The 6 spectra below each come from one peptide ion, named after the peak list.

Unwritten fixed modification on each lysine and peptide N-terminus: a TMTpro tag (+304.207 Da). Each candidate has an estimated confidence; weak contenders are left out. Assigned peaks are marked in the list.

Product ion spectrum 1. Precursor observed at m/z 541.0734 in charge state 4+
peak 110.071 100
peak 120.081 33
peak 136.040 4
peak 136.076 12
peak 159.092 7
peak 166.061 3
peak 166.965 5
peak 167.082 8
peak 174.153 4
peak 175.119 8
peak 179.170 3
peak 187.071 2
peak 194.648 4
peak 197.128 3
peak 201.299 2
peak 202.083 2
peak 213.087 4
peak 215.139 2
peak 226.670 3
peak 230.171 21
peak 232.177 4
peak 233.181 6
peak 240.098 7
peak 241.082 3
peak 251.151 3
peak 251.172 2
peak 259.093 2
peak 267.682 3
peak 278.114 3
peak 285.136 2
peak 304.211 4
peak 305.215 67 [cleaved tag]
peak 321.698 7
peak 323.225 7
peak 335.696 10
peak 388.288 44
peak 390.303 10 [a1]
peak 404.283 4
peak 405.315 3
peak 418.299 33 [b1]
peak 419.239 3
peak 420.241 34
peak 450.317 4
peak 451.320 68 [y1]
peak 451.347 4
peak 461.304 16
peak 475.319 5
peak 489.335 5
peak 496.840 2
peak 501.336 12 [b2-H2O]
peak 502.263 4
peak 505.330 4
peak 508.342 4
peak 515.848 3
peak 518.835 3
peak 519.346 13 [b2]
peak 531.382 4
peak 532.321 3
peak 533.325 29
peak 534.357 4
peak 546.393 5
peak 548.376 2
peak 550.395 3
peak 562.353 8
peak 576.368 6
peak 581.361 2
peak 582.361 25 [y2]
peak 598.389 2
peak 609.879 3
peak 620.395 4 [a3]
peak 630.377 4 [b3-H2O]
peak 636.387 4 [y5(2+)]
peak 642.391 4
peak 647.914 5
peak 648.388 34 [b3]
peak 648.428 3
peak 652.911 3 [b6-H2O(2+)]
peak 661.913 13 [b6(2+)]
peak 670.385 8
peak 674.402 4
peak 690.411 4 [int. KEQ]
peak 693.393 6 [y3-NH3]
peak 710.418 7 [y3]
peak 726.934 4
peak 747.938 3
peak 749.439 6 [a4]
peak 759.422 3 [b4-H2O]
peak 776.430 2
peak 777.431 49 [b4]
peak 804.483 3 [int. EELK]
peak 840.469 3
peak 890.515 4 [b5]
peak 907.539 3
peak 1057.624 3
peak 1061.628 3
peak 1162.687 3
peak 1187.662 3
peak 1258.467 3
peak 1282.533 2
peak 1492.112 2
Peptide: LTEELKEQMK
Est. probability: 0.99
Molecular formula: C77[13C]21H168N16[15N]6O28S
Cleavages seen: 9 of 9
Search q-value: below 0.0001

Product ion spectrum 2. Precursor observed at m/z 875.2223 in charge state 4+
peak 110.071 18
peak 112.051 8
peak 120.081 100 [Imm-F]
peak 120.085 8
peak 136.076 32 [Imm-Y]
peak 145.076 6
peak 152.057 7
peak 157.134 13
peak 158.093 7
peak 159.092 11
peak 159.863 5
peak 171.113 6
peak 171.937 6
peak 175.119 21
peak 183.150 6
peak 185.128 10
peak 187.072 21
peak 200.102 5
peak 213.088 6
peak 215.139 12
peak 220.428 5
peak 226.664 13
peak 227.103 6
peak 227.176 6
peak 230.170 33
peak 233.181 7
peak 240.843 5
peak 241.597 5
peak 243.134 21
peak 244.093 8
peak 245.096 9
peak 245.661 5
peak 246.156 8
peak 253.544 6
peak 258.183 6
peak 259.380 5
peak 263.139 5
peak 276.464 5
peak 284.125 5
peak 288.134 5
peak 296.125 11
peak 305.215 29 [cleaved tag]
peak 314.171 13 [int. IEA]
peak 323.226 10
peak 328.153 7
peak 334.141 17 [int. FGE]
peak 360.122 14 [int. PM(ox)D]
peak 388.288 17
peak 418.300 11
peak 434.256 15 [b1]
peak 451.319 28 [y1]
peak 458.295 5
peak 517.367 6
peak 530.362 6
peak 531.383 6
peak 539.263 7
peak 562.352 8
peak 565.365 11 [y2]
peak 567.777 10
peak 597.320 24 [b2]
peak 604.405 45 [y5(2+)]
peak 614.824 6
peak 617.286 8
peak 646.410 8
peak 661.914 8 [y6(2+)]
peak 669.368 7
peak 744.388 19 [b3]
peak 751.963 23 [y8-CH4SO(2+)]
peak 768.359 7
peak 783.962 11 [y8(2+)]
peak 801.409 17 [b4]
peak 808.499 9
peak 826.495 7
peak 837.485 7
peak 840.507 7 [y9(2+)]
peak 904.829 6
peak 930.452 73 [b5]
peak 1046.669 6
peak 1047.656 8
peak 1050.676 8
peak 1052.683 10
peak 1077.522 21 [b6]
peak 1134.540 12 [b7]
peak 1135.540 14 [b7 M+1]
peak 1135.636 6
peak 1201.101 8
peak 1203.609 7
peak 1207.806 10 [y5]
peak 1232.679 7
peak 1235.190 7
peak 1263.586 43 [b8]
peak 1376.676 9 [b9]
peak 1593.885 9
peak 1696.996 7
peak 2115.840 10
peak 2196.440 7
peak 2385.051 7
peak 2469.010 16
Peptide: EYFGEFGEIEAIELPM(ox)DPKLNK
Est. probability: 0.99
Molecular formula: C142[13C]21H252N28[15N]6O47S
Cleavages seen: 15 of 21
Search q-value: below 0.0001

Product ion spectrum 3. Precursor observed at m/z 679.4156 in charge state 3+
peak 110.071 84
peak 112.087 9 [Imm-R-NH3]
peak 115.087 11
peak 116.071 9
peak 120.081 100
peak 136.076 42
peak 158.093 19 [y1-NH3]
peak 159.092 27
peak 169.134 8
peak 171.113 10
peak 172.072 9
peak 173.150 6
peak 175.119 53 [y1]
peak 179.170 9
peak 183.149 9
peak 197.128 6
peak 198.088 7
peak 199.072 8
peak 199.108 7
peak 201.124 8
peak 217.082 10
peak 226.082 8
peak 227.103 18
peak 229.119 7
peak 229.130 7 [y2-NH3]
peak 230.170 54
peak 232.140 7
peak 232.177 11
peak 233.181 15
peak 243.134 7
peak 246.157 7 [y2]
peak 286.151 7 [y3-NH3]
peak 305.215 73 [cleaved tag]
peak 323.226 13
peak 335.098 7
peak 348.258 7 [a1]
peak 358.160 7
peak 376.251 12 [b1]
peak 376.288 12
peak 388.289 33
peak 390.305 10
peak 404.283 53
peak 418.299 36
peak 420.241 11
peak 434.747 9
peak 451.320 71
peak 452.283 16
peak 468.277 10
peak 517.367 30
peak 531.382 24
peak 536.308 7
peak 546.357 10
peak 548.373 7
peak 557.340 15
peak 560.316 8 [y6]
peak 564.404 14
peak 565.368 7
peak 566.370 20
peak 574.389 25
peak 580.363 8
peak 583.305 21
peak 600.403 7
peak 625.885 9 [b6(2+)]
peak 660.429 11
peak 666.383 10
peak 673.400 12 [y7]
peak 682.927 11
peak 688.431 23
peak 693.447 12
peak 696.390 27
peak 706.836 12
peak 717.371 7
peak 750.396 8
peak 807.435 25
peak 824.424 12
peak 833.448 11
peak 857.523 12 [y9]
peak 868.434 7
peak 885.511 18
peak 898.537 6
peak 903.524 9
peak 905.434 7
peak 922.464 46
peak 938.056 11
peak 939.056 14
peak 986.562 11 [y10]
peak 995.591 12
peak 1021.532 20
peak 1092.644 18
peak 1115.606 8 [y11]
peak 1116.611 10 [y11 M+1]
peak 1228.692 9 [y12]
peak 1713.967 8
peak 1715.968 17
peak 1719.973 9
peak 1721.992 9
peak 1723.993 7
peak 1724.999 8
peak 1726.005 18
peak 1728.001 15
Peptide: AKLEEAILGSIGAR
Est. probability: 0.90
Molecular formula: C78[13C]14H160N20[15N]4O26
Cleavages seen: 10 of 13
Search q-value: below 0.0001

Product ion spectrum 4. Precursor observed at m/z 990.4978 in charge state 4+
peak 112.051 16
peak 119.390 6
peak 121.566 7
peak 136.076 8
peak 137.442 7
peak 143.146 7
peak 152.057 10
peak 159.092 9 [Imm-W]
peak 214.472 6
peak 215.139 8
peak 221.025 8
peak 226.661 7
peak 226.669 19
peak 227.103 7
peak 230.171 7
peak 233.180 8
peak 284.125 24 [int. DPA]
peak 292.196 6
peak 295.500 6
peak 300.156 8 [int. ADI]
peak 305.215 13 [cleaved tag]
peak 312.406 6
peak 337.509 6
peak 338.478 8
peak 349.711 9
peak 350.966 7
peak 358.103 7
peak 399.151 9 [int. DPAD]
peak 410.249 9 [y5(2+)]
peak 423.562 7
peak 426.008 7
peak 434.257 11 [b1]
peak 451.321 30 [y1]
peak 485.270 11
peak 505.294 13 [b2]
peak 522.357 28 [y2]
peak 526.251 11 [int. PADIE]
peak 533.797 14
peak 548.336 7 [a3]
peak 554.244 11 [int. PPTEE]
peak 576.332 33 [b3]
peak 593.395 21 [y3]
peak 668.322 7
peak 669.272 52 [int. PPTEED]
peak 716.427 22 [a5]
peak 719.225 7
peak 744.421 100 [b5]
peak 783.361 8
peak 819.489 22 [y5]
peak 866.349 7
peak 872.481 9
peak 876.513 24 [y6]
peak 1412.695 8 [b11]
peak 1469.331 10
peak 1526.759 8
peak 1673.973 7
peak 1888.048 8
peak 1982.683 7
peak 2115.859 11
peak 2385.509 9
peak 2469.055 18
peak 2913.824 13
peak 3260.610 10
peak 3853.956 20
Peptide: EAAPAPPTEEDIWFDDVDPADIEAAIGPEAAK
Est. probability: 0.90
Molecular formula: C165[13C]14H270N36[15N]4O60
Cleavages seen: 10 of 31
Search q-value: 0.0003

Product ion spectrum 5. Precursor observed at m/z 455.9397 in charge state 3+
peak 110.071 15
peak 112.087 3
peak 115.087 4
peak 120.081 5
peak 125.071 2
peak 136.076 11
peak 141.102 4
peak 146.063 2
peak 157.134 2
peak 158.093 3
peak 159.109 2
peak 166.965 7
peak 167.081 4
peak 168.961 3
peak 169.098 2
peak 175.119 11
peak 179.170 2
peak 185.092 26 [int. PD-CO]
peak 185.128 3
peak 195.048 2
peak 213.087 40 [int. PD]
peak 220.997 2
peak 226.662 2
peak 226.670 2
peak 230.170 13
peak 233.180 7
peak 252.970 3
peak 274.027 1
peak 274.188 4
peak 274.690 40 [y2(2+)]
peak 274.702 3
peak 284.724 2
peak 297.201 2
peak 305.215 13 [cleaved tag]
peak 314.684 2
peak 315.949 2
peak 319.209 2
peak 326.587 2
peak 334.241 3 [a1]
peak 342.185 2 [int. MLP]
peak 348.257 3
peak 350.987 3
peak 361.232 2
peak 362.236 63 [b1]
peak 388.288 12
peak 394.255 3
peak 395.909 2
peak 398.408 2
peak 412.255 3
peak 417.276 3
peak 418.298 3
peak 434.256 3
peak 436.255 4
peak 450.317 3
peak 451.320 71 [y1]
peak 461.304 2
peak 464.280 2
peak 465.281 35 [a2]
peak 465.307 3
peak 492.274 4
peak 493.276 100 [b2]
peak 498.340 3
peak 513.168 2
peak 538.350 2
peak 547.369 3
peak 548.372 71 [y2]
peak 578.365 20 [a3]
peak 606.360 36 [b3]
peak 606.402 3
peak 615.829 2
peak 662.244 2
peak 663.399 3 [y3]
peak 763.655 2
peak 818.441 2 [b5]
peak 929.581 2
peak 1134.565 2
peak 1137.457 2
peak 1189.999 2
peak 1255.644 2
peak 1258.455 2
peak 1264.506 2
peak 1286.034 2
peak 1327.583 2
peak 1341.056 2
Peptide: GMLPDPK
Est. probability: 0.99
Molecular formula: C49[13C]14H106N10[15N]4O16S
Cleavages seen: 6 of 6
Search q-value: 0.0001

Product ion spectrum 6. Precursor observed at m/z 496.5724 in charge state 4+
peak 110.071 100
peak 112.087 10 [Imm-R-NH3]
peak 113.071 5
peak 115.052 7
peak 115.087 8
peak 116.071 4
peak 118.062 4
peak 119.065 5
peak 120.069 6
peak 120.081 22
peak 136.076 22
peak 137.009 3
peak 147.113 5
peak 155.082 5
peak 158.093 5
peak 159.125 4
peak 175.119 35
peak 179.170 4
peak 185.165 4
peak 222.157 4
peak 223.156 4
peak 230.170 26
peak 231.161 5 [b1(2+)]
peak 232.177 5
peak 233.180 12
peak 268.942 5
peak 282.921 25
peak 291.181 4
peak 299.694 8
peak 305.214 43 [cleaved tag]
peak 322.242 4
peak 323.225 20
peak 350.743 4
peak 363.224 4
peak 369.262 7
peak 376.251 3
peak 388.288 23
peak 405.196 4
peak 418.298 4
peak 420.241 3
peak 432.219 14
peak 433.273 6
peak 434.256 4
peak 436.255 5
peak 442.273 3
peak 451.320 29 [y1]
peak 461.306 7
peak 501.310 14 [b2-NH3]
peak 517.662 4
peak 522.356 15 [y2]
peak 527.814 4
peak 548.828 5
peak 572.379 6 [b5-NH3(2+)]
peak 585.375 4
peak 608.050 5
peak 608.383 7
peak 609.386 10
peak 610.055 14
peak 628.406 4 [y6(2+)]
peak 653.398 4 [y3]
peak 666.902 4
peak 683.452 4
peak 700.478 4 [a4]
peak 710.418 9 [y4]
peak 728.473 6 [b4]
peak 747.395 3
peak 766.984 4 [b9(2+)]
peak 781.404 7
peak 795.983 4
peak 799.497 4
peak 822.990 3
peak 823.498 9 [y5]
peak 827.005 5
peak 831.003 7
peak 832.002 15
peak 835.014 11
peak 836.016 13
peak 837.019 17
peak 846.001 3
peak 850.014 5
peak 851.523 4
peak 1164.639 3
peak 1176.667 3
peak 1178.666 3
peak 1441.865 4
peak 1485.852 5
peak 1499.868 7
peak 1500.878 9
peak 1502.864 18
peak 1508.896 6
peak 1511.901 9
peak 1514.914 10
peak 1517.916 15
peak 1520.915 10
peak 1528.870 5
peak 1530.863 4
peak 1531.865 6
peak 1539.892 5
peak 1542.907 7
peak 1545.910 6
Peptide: RGPIKLGMAK
Est. probability: 0.90
Molecular formula: C71[13C]21H162N18[15N]6O20S
Cleavages seen: 7 of 9
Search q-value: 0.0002

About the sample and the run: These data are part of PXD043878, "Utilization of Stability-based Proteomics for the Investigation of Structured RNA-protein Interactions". Sample origin: Homo sapiens. Conditions of this sample: strain: LNCaP; material: nuclear lysate. Digestion of the proteins employed trypsin. Fragment spectra were generated by HCD and measured on Orbitrap Exploris 480.